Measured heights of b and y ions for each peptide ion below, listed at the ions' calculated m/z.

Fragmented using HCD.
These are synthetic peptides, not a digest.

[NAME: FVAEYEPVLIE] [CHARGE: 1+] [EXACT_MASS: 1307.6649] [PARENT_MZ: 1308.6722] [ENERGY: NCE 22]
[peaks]
[374.229, 2%](y3) [447.224, 3%](b4) [570.350, 100%](y5) [610.287, 5%](b5) [699.392, 12%](y6) [739.330, 36%](b6)
[836.383, 4%](b7) [862.456, 6%](y7) [935.451, 33%](b8) [991.498, 5%](y8) [1048.535, 74%](b9) [1062.535, 9%](y9)
[1161.604, 83%](y10) [1161.619, 83%](b10)

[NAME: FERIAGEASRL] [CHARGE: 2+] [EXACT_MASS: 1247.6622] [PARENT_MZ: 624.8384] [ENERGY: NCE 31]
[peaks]
[132.102, 19%](y1) [277.118, 24%](b2) [433.219, 32%](b3) [446.272, 48%](y4) [486.783, 100%](y9^2+) [559.291, 77%](b10^2+)
[632.336, 40%](y6) [703.373, 85%](y7) [803.405, 47%](b7) [816.457, 75%](y8) [874.442, 28%](b8) [961.474, 32%](b9)

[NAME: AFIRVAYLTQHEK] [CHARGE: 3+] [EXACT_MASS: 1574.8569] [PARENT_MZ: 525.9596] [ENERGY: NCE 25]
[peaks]
[147.113, 13%](y1) [207.111, 4%](y3^2+) [219.113, 18%](b2) [244.653, 2%](b4^2+) [271.140, 2%](y4^2+) [276.155, 10%](y2)
[294.187, 5%](b5^2+) [321.664, 21%](y5^2+) [329.705, 17%](b6^2+) [378.206, 20%](y6^2+) [411.237, 18%](b7^2+) [413.214, 15%](y3)
[459.738, 14%](y7^2+) [467.779, 5%](b8^2+) [488.298, 5%](b4) [495.256, 3%](y8^2+) [518.303, 9%](b9^2+) [541.273, 22%](y4)
[587.366, 8%](b5) [622.841, 9%](y10^2+) [642.321, 100%](y5) [650.862, 9%](b11^2+) [658.404, 44%](b6) [679.383, 96%](y11^2+)
[715.383, 15%](b12^2+) [752.917, 26%](y12^2+) [755.405, 33%](y6) [821.467, 75%](b7) [918.468, 14%](y7) [934.551, 16%](b8)
[989.505, 2%](y8) [1035.599, 2%](b9) [1163.657, 3%](b10)

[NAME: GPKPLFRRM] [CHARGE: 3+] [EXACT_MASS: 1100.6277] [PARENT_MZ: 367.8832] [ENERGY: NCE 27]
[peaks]
[150.058, 5%](y1) [155.081, 10%](b2) [410.237, 100%](y6^2+) [474.284, 70%](y7^2+) [522.810, 6%](y8^2+)

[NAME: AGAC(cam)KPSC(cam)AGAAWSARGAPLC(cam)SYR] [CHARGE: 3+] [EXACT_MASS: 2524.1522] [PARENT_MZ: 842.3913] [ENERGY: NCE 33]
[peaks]
[129.066, 1%](b2) [175.119, 4%](y1) [200.103, 4%](b3) [360.134, 8%](b4) [488.229, 2%](b5) [672.313, 1%](b7)
[698.329, 1%](y5) [795.382, 2%](y6) [811.896, 4%](y15^2+) [847.415, 4%](y16^2+) [923.440, 2%](y8) [927.430, 3%](y17^2+)
[970.946, 7%](y18^2+) [970.965, 7%](b20^2+) [1019.473, 100%](y19^2+) [1083.520, 7%](y20^2+) [1163.536, 1%](y21^2+)

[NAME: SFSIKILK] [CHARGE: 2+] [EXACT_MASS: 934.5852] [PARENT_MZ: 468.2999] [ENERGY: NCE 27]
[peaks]
[147.113, 15%](y1) [235.108, 27%](b2) [260.197, 6%](y2) [322.140, 7%](b3) [351.250, 18%](y6^2+) [373.281, 6%](y3)
[424.784, 19%](y7^2+) [435.224, 2%](b4) [501.376, 10%](y4) [563.319, 2%](b5) [614.460, 12%](y5) [676.403, 9%](b6)
[701.492, 100%](y6) [789.487, 8%](b7) [848.560, 3%](y7)